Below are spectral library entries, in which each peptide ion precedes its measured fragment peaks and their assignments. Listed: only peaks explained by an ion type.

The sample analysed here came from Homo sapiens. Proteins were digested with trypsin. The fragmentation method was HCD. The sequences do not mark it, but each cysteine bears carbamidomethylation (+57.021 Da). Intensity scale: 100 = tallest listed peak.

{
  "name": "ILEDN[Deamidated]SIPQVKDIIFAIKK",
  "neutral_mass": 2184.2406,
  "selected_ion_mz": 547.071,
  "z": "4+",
  "mz": [102.055, 120.081, 129.102, 147.112, 199.180, 227.175, 275.208, 325.187, 459.331, 467.294, 606.395, 643.392, 673.303, 681.389, 691.382, 691.717, 700.437, 800.502, 915.518],
  "intensity": [22.8, 62.0, 33.1, 14.3, 57.3, 35.1, 10.8, 11.2, 10.2, 19.0, 21.0, 6.9, 10.4, 13.8, 9.7, 18.4, 100.0, 9.4, 11.8],
  "ion": ["E immonium", "F immonium", "y1-H2O", "y1", "a2", "b2", "y2", "internal PQV", "y4", "y12+++", "y5", "y11-NH3++", "b6", "internal PQVKDI", "y18+++", "y18+++ 13C", "y12++", "y14++", "y16++"]
}
Est. probability: 98%